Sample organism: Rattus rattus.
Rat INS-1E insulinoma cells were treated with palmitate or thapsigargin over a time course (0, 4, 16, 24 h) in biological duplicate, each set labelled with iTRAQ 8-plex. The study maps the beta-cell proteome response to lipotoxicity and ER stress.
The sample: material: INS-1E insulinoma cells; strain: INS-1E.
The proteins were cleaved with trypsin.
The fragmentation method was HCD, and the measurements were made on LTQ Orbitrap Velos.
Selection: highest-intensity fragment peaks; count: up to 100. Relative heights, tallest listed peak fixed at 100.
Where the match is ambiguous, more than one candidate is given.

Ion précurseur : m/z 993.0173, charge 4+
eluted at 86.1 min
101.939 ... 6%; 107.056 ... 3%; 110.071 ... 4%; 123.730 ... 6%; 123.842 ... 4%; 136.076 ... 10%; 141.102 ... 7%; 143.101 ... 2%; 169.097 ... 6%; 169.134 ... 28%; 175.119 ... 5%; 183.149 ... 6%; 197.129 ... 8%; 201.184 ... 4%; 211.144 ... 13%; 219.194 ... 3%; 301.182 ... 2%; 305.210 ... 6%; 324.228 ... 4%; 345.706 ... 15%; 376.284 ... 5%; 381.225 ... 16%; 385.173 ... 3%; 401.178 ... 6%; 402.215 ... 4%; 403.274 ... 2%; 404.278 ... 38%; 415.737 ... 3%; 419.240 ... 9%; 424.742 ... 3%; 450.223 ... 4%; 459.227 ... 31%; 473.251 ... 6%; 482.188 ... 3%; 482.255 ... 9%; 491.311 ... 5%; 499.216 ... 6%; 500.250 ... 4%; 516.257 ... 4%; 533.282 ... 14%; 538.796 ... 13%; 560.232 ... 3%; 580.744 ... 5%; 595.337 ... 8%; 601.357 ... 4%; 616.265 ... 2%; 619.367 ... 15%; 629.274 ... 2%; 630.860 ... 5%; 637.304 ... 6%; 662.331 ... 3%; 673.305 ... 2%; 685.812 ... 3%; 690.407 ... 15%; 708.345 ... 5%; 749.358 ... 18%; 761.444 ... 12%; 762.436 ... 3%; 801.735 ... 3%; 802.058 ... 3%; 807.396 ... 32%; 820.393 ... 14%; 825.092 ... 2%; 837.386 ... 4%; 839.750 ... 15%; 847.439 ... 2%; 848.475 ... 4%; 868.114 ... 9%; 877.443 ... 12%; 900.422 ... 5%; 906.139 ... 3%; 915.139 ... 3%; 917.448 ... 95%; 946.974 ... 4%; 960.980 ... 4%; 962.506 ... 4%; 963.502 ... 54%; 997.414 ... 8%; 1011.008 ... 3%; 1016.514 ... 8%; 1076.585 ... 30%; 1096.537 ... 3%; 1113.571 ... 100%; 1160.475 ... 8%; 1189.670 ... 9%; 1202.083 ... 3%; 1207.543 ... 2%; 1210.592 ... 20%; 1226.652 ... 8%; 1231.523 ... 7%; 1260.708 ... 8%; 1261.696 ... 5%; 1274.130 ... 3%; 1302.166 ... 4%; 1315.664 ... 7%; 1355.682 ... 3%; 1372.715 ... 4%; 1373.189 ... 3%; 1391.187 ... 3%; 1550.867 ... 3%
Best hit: (itraq8)-VSQAASDLLAYC(cam)EAHVREDPLIIPVPASENPFR
Confidence: 0.99
Other candidates: none
Chemical formula: C169[13C]7H278N47[15N]O54S | Precursor error: -0.2 ppm | Intensity explained: 77% | Bonds covered: 24 of 32 | Observed mass: 3968.040 Da | Residues whose order the peaks leave open: Y11-H15, V16-D19, P31-F32
Marked peaks:
1113.57  y10
917.45  y8
963.50  b7
404.28  b1
807.40  b19(3+)
459.23  y8(2+)
1076.59  b8
169.13  internal-PV-CO
1210.59  b19(2+)
749.36  y6
690.41  b4
839.75  b20(3+)
619.37  b3
533.28  y4
820.39  y7
211.14  internal-PL
761.44  b5
877.44  b21(3+)
136.08  imm(Y)
419.24  y3
1189.67  b9
197.13  internal-PV
1260.71  b10
1226.65  y11
1016.51  y9
1315.66  b21(2+)
141.10  internal-PA-CO
183.15  internal-PL-CO
169.10  internal-PA
499.22  internal-PASEN
305.21  whole tag
401.18  internal-RED
491.31  b2
1261.70  b10 isotope
175.12  y1
376.28  a1
900.42  y8-NH3
450.22  y8-H2O(2+)
402.22  y3-NH3
516.26  y4-NH3
960.98  b15(2+)
848.48  b6
110.07  imm(H)
500.25  y9-NH3(2+)
601.36  b3-H2O
324.23  internal-PLI
915.14  b22(3+)
1096.54  y10-NH3
1202.08  b19-NH3(2+)
762.44  b5 isotope
385.17  internal-PASE
662.33  y5